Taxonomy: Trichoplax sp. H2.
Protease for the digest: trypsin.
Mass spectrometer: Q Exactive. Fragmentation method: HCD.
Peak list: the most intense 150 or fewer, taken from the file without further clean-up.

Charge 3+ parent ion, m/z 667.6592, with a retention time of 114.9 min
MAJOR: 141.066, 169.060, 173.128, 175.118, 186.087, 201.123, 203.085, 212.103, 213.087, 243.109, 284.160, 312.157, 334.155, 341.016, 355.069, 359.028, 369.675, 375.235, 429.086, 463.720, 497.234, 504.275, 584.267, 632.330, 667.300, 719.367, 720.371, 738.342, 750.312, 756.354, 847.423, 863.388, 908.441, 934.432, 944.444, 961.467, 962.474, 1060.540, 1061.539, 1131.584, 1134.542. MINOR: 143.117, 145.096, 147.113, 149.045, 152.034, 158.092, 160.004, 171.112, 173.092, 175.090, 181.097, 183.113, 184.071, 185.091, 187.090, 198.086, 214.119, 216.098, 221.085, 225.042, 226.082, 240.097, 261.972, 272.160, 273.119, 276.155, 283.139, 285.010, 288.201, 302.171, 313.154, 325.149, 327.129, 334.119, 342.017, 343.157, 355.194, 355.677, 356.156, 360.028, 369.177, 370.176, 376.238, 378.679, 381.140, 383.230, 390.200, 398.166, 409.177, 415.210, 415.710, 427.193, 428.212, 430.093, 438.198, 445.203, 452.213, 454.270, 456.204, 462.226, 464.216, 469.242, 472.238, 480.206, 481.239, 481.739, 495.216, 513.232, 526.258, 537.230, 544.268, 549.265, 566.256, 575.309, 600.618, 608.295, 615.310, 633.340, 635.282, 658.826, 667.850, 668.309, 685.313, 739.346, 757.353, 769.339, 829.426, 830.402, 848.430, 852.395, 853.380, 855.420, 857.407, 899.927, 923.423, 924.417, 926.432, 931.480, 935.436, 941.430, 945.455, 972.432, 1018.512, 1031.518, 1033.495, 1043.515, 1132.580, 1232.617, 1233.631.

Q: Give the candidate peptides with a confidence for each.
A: ANPDVGSGATAVNQSQESIR 0.98

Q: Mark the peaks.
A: 143.117 -> internal AV-CO | 145.096 -> internal AT-CO | 158.092 -> a2+ | 169.060 -> b2-NH3+ | 171.112 -> internal AV | 173.092 -> internal AT | 173.128 -> internal SI-CO | 175.118 -> y1+ | 183.113 -> internal SI-H2O | 185.091 -> internal PD-CO | 186.087 -> b2+ | 187.090 -> b2+ isotope | 198.086 -> internal QS-H2O | 201.123 -> internal SI | 212.103 -> internal NP | 213.087 -> internal PD | 214.119 -> internal VN | 216.098 -> internal QS | 243.109 -> internal NQ | 272.160 -> internal TAV | 273.119 -> internal GSGA | 283.139 -> b3+ | 288.201 -> y2+ | 312.157 -> internal PDV | 327.129 -> internal NPD | 369.177 -> internal PDVG | 375.235 -> y3+ | 376.238 -> y3+ isotope | 381.140 -> b4-NH3+ | 398.166 -> b4+ | 415.210 -> y7-H2O++ | 415.710 -> y7-H2O++ isotope | 456.204 -> internal PDVGS | 469.242 -> a5+ | 472.238 -> y8-H2O++ | 480.206 -> b5-NH3+ | 481.239 -> y8++ | 481.739 -> y8++ isotope | 497.234 -> b5+ | 504.275 -> y4+ | 513.232 -> internal PDVGSG | 537.230 -> b6-NH3+ | 608.295 -> y11-NH3++ | 615.310 -> y5-NH3+ | 632.330 -> y5+ | 719.367 -> y6+ | 720.371 -> y6+ isotope | 769.339 -> b9+ | 830.402 -> y7-NH3+ | 847.423 -> y7+ | 848.430 -> y7+ isotope | 899.927 -> y18-NH3++ | 908.441 -> y18++ | 923.423 -> b11-H2O+ | 941.430 -> b11+ | 944.444 -> y8-NH3+ | 945.455 -> y8-NH3+ isotope | 961.467 -> y8+ | 962.474 -> y8+ isotope | 1043.515 -> y9-NH3+ | 1060.540 -> y9+ | 1061.539 -> y9+ isotope | 1131.584 -> y10+ | 1132.580 -> y10+ isotope | 1232.617 -> y11+ | 1233.631 -> y11+ isotope

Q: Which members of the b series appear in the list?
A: b2, b3, b4, b5, b9 and b11.

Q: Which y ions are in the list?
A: y1, y2, y3, y4, y5, y6, y7, y8, y9, y10, y11 and y18.

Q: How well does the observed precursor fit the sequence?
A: The theoretical m/z is 667.6592, which gives an error of -0.1 ppm.